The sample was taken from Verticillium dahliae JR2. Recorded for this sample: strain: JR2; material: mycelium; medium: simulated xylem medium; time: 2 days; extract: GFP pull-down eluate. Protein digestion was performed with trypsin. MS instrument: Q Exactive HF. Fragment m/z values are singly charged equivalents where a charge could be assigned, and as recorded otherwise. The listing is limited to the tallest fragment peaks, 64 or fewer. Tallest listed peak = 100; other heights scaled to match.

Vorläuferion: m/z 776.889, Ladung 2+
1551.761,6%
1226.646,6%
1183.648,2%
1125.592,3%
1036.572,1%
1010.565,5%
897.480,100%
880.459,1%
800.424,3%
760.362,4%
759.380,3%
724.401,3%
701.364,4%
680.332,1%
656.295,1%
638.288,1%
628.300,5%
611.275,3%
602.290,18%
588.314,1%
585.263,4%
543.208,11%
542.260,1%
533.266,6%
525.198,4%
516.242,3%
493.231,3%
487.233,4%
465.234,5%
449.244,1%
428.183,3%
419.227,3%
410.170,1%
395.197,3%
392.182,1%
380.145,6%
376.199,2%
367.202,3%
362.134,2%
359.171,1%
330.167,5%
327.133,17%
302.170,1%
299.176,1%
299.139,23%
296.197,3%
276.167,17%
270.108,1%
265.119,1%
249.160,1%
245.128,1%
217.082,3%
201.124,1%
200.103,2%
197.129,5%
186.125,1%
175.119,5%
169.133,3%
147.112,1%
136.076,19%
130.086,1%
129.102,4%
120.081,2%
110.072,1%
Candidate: YYTDIPVVPNDTR, 0.99
Modifications: none
Chemical formula: C70H105N17O23
Calculated mass: 1551.7569 Da
Share of listed intensity explained: 79%
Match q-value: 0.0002
Neutral mass: 1551.763 Da
Fragment assignments: 175.119 y1 +R, 276.167 y2 +T, 602.290 y5 +PND, 701.364 y6 +V, 800.424 y7 +V, 897.480 y8 +P, 449.244 y8²⁺, 1010.565 y9 +I, 1125.592 y10 +D, 1226.646 y11 +T, 327.133 b2 +YY, 428.183 b3 +T, 543.208 b4 +D, 656.295 b5 +I, 585.263 y5-NH3, 880.459 y8-NH3, 410.170 b3-H2O, 525.198 b4-H2O, 638.288 b5-H2O, 299.139 a2, 628.300 a5, 169.133 internal PV-CO, 197.129 internal PV, 217.082 internal TD, 265.119 internal YT, 296.197 internal PVV, 330.167 internal TDI, 362.134 internal YTD-H2O, 380.145 internal YTD, 493.231 internal YTDI, 136.076 immonium Y